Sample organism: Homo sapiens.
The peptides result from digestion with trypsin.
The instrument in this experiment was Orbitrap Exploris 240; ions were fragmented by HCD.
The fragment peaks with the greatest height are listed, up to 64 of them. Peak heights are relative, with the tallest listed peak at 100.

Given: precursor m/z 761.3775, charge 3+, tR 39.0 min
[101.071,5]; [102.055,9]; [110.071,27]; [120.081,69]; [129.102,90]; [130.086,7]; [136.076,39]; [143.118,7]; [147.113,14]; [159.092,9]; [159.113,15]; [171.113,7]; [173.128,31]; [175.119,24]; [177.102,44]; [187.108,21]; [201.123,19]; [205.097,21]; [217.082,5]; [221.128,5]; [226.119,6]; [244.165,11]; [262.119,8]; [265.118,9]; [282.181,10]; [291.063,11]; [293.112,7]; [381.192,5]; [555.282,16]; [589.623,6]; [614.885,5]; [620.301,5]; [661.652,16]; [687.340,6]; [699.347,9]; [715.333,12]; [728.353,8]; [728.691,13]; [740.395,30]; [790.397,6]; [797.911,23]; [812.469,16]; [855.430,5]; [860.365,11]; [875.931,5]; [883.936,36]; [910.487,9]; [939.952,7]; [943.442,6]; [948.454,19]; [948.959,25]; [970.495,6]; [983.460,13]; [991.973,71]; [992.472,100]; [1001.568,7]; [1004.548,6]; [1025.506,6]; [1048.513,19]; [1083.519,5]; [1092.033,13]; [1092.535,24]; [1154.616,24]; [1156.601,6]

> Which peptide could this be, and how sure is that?
1. VSISEGDDKIEYRAWNPFR | 0.99

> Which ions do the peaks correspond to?
y(1) = 175.119, y(6) = 790.397, y(8)²⁺ = 555.282, y(11)²⁺ = 740.395, y(12)²⁺ = 797.911, y(13)²⁺ = 855.430, y(14)²⁺ = 883.936, y(15)²⁺ = 948.454, y(16)²⁺ = 991.973, y(16)³⁺ = 661.652, y(17)²⁺ = 1048.513, y(17)³⁺ = 699.347, y(18)²⁺ = 1092.033, y(18)³⁺ = 728.353, b(2) = 187.108, y(8)-NH3 = 1092.535, y(15)-NH3²⁺ = 939.952, y(16)-NH3²⁺ = 983.460, y(18)-NH3²⁺ = 1083.519, b(3)-H2O = 282.181, a(2) = 159.113, internal SI-CO = 173.128, internal SI = 201.123, internal SE = 217.082, internal EY-CO = 265.118, internal EY = 293.112, imm E = 102.055, imm F = 120.081, imm Y = 136.076, imm W = 159.092, y(18)³⁺+i = 728.691, y(15)²⁺+i = 948.959, y(16)²⁺+i = 992.472